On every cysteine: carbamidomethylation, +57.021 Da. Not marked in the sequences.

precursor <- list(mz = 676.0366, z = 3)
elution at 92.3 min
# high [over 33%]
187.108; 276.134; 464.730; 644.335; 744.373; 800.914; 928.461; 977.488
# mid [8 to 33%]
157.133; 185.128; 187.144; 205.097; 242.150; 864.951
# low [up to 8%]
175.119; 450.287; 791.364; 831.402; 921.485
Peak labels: y1 +R (175.119), y11^2 (644.335), y13^2 +AE (744.373), y14^2 +I (800.914), y15^2 +Q (864.951), y16^2 +L (921.485), b2 +AL (185.128), a2 (157.133), internal LQ (242.150)
Likeliest peptide: ALLQIAEPGQSPQPHQRR (good)
Molecular formula: C87H144N30O26; Calculated mass: 2025.0868 Da; Precursor mass error: +0.6 ppm; Matched intensity: 49%; Bonds covered: 6 of 17; From protein: Chaperone protein HscA homolog (hscA, Q88PK4); Residues: 2-19; Organism: Pseudomonas putida; Neutral mass: 2025.088 Da

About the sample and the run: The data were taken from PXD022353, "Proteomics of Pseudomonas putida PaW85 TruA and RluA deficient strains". In terms of species, the sample is from Pseudomonas putida KT2440. Recorded for this sample: strain: PaW85 (KT2440 isogenic); material: whole cells; genotype: wild type; medium: M9 glucose + casamino acids; time: mid-log phase. Digested with trypsin. The instrument in this experiment was LTQ Orbitrap XL.